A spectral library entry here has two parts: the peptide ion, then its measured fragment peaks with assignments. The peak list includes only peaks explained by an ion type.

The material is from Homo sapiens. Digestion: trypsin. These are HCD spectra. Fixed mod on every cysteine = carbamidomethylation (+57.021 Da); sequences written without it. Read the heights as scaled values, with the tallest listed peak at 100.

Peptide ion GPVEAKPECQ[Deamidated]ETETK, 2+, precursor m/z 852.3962
127.086	35	a2
129.102	58	y1-H2O
147.113	13	y1
155.081	55	b2
200.139	14	int. AK
226.155	23	a3
236.139	18	b3-H2O
248.160	40	y2
254.150	41	b3
326.170	13	int. PVE
329.182	10	int. EAK
355.197	20	a4
359.192	11	y3-H2O
383.192	33	b4
387.133	12	int. PEC
426.234	26	a5
454.229	29	b5
478.250	18	y4
516.175	13	int. PECQ[Deamidated]
582.323	10	b6
607.292	11	y5
645.217	16	int. PECQ[Deamidated]E
719.310	10	y6-NH3
736.336	75	y6
896.367	14	y7
1104.449	17	y9-H2O
1122.461	100	y9
1250.554	19	y10
1321.593	19	y11
1450.636	12	y12
Confidence: 0.99

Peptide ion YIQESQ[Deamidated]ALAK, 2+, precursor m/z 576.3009
129.102	12	y1-H2O
130.086	6	y1-NH3
136.076	94	Imm-Y
147.113	17	y1
217.082	4	int. ES
218.150	18	y2
249.160	100	a2
258.109	6	int. QE
277.155	12	b2
288.120	12	int. SQ[Deamidated]A
331.234	13	y3
402.272	15	y4
429.222	13	y8-H2O^2
531.315	6	y5
618.348	14	y6
747.389	15	y7
857.437	11	y8-H2O
858.421	22	y8-NH3
875.448	44	y8
988.530	5	y9
Confidence: 0.99

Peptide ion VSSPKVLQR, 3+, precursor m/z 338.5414
159.113	10	a2
175.071	5	int. SS
175.118	22	y1
187.108	8	b2
226.154	12	int. PK
303.176	5	y2
313.702	7	y5-NH3^2
322.212	6	y5^2
362.228	5	y6-NH3^2
370.742	100	y6^2
414.257	29	y7^2
416.261	21	y3
448.767	9	y8-H2O^2
457.775	63	y8^2
515.329	58	y4
643.424	25	y5
740.474	9	y6
Confidence: 0.99

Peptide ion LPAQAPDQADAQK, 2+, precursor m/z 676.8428
129.102	16	y1-H2O
130.086	9	y1-NH3
141.102	16	int. PA-CO
147.113	15	y1
169.097	24	int. PA
183.149	23	a2
200.103	23	int. AQ
211.144	27	b2
257.161	8	y2-H2O
258.145	11	y2-NH3
282.181	15	b3
297.155	59	int. PAQ
341.145	16	int. PDQ
346.208	15	y3
368.192	36	int. PAQA
410.240	18	b4
412.182	9	int. QAPD
436.708	14	y8^2
453.281	10	a5
461.234	16	y4
481.277	16	b5
527.211	15	int. PDQAD
532.271	10	y5
598.245	12	int. PDQADA
660.330	17	y6
775.356	9	y7
855.380	9	y8-NH3
872.410	100	y8
943.447	46	y9
1007.474	9	b10
1054.480	16	y10-NH3
1142.544	26	y11
Confidence: 0.99